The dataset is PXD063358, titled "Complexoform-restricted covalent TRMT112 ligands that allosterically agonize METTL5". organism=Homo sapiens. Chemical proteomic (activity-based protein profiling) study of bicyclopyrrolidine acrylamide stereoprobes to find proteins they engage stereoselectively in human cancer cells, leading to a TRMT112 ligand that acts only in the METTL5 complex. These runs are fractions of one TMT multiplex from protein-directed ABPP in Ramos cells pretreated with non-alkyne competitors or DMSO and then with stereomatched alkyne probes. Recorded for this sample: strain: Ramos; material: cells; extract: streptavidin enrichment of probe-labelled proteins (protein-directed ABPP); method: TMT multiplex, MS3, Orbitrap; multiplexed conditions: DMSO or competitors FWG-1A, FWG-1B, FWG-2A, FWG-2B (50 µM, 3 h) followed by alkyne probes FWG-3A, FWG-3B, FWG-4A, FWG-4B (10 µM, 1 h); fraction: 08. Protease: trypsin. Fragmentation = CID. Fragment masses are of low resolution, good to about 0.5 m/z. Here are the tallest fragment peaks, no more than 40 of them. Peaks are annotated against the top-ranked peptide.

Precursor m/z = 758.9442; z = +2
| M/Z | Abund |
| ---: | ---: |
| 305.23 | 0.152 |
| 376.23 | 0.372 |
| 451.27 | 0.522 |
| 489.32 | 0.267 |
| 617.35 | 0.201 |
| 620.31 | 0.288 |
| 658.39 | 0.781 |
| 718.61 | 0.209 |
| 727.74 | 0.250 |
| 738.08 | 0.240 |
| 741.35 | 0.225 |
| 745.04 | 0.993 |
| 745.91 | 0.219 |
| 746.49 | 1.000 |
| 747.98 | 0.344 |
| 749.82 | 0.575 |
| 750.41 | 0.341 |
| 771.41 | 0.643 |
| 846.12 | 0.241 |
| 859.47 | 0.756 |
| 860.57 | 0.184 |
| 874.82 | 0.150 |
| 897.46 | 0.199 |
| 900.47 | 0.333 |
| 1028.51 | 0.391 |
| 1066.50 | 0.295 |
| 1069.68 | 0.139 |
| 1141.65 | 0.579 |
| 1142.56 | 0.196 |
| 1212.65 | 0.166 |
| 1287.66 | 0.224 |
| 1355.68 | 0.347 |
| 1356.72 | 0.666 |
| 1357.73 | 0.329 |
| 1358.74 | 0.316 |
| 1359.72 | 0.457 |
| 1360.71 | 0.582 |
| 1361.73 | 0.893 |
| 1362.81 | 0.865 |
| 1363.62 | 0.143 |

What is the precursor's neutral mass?
By the relation M = (m/z − 1.00728) × 2, M is 1515.874 Da.

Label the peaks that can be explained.
658.39 [y5], 771.41 [y6 +L], 900.47 [y7 +E], 1028.51 [y8 +Q], 1141.65 [y9 +L], 376.23 [b1 +(+304.21)-A], 489.32 [b2 +L], 617.35 [b3 +Q], 746.49 [b4 +E], 859.47 [b5 +L], 1069.68 [b7 +PL], 1212.65 [b8-NH3], 749.82 [parent-H2O^2], 860.57 [b5 13C], 1142.56 [y9 13C]

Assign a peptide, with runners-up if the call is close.
(+304.21)-ALQELPLC(+57.02)LR [almost certain]

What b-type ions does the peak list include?
b1, b2, b3, b4, b5 and b7.

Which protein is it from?
Cell death regulator Aven (AVEN, Q9NQS1), residues 186 to 195.